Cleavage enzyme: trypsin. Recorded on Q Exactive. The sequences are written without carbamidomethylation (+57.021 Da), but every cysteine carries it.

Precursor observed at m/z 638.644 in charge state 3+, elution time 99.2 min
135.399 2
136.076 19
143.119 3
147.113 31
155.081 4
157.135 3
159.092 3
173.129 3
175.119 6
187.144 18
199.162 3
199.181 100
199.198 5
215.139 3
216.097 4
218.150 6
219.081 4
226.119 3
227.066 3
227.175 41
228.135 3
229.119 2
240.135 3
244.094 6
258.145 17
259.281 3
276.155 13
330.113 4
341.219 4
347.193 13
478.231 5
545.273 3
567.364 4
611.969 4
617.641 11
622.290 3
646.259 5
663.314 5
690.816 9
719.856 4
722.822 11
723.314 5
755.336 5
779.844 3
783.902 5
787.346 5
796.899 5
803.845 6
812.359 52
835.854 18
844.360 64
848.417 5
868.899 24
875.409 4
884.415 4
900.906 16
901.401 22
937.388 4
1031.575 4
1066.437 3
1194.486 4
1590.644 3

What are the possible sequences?
- ILNEM(ox)RDQYEKMAEK 95%

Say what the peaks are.
199.181 → a2
844.360 → y13++
227.175 → b2
147.113 → y1
901.401 → y14++ isotope
136.076 → imm Y
835.854 → y13-NH3++
258.145 → y2-H2O
900.906 → y14++
276.155 → y2
347.193 → y3
722.822 → y11++
244.094 → internal NE
787.346 → y12++
478.231 → y4
341.219 → b3
875.409 → b14-H2O++
884.415 → b14++
216.097 → internal NE-CO
228.135 → internal LN

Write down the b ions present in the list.
b2, b3 and b14.

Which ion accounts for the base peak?
At m/z 199.181 the ion is a2, which denotes the first 2 residues (IL), charge 1+, minus CO.

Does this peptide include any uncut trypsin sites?
Missed cleavage count: 2; located after R6 and K11.